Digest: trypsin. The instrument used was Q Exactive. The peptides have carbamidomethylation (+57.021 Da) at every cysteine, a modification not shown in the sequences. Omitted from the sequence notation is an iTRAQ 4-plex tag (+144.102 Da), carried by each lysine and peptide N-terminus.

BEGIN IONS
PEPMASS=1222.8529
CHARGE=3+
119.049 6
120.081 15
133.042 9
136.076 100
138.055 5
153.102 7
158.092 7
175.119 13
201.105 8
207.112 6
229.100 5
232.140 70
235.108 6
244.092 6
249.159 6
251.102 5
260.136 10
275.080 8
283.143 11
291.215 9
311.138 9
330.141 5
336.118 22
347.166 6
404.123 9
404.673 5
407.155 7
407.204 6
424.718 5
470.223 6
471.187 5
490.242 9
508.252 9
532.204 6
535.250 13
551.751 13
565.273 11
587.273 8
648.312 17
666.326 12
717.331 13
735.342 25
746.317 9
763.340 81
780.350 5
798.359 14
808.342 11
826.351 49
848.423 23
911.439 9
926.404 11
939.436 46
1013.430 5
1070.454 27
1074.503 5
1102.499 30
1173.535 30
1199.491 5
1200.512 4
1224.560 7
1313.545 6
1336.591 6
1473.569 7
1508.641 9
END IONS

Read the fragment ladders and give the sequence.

The neutral mass calculated from the precursor m/z 1222.8529 and charge 3+ is 3665.537 Da.

y ladder, read from the C-terminal end, beginning with water plus a proton (19.018):
y1 175.119: +156.101 = R
y2 232.140: +57.021 = G
y3 347.166: +115.026 = D
y5 535.250: +188.084 = a gap that could be S + T
y7 763.340: +228.090 = a gap that could be M + P, or N + N
y8 926.404: +163.064 = Y
y9 1013.430: +87.026 = S
y10 1070.454: +57.024 = G
y11 1199.491: +129.037 = E
y12 1313.545: +114.054 = N
y13 1473.569: +160.024 = C(+57.02)
What is left from the last y ion to MH+: 2192.98 = an unassigned stretch

b series, N-terminal end first, starting from the mass of a proton (1.007):
b1 260.136: +259.129 = D with the terminal +144.10
b2 407.204: +147.068 = F
b3 508.252: +101.048 = T
b4 565.273: +57.021 = G
b5 666.326: +101.053 = T
b6 826.351: +160.025 = C(+57.02)
b7 939.436: +113.085 = L/I
b8 1102.499: +163.063 = Y
b9 1173.535: +71.036 = A
b10 1336.591: +163.056 = Y
b12 1508.641: +172.050 = a gap that could be D + G

Between the cleavages of b 1508.641 and y 1473.569, by the precursor mass: 685.34 = an unassigned stretch

Partial sequence: DFTGTCLYAY<gap 172.050><gap 685.34>CNEGSY<gap 228.090><gap 188.084>DGR. Leu and Ile weigh the same, so both are written L.

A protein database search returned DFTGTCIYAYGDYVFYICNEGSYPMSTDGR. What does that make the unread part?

172.050 = GD (calculated 172.048)
685.34 = YVFYI (calculated 685.348)
228.090 = PM (calculated 228.093)
188.084 = ST (calculated 188.080)
Total: 3665.555 Da calculated, 3665.537 Da from the precursor.

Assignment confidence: 0.99
Fragment ions:
- 136.076: Imm-Y
- 763.340: y7
- 232.140: y2
- 826.351: b6
- 939.436: b7
- 1102.499: b8
- 1173.535: b9
- 1070.454: y10
- 336.118: internal-YGD
- 648.312: b5-H2O
- 120.081: Imm-F
- 798.359: a6
- 535.250: y5
- 175.119: y1
- 666.326: b5
- 926.404: y8
- 283.143: internal-FY-CO
- 565.273: b4
- 808.342: b6-H2O
- 260.136: b1
- 746.317: y7-NH3
- 404.123: internal-CNE
- 490.242: b3-H2O
- 1508.641: b12
- 311.138: internal-FY
- 133.042: Imm-C(cam)
- 911.439: a7
- 508.252: b3
- 275.080: internal-CN
- 201.105: internal-PM-CO
- 1473.569: y13
- 158.092: y1-NH3
- 407.155: internal-AYGD
- 207.112: internal-YA-CO
- 244.092: internal-NE
- 347.166: y3
- 532.204: internal-PMSTD
- 235.108: internal-YA
- 1336.591: b10
- 407.204: b2
- 1313.545: y12
- 1074.503: a8
- 330.141: y3-NH3
- 1013.430: y9
- 229.100: internal-PM
- 1199.491: y11
- 251.102: internal-SY